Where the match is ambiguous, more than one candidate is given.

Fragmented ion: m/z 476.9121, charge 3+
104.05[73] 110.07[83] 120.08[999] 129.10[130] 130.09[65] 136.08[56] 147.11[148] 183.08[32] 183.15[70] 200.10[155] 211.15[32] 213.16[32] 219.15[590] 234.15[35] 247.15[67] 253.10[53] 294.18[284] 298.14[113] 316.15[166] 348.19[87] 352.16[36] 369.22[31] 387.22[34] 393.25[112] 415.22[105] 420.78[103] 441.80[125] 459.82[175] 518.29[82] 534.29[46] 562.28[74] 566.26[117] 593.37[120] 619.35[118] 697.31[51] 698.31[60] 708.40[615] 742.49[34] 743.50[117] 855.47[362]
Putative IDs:
1. HDVVDMITGIGGSK | high
Molecular formula: C60H101N17O21S
Precursor mass error: +4.6 ppm
Bonds covered: 9 of 13
Source protein: Glycine dehydrogenase (decarboxylating), mitochondrial (GCV2, P49095)
Position in protein: 802-815
Protein's organism: Saccharomyces cerevisiae
Fragment ions: y1 (147.11); y2 (234.15); y4 (348.19); y6 (518.29); y7 (619.35); b2 (253.10); b3 (352.16); b5 (566.26); b6 (697.31); y1-H2O (129.10); y1-NH3 (130.09); Imm-M (104.05); Imm-H (110.07)

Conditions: The material is from Saccharomyces cerevisiae. Sample conditions: material: mitochondria; genotype: wild type; method: Orbitrap Exploris 480, DDA positive mode. Protein cleavage by trypsin. Precursors were fragmented using HCD.